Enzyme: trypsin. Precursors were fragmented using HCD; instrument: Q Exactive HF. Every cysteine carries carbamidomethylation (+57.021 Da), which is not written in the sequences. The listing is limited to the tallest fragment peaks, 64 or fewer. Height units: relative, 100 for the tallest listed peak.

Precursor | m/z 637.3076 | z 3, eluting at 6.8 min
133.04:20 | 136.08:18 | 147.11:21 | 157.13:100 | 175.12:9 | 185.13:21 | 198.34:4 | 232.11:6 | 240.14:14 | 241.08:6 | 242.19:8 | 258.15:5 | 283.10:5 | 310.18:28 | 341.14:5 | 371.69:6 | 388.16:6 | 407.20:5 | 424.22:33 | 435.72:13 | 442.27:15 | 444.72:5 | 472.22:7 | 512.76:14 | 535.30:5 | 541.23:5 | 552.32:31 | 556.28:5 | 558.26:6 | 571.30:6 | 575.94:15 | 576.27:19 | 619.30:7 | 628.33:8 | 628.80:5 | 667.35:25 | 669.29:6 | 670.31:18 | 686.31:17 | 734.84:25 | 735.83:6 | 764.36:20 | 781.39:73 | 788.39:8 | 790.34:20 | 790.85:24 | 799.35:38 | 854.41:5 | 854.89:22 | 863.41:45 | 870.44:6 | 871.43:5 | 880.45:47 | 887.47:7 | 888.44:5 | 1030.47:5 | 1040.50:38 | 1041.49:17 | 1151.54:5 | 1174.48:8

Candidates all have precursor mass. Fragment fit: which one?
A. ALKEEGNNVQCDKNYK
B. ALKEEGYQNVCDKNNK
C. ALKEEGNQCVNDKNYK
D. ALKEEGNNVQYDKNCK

Candidate C.

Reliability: 99%
Peak assignments:
133.04,imm. C(cam)
136.08,imm. Y
147.11,y1+
157.13,a2+
185.13,b2+
240.14,int KE-H2O
242.19,int LK
258.15,int KE
310.18,y2+
371.69,b7++
388.16,int QCV
407.20,y3-NH3+
424.22,y3+
435.72,b8++
442.27,b4+
472.22,int NDKN
535.30,y4-NH3+
552.32,y4+
571.30,b5+
575.94,y14+++
576.27,y9-NH3++
628.33,b6+
667.35,y5+
670.31,y11++
734.84,y12++
764.36,y6-NH3+
781.39,y6+
790.34,y13-H2O++
790.85,y13-NH3++
799.35,y13++
854.89,y14-NH3++
863.41,y14++
870.44,b8+
880.45,y7+
1030.47,b9+
1040.50,y8+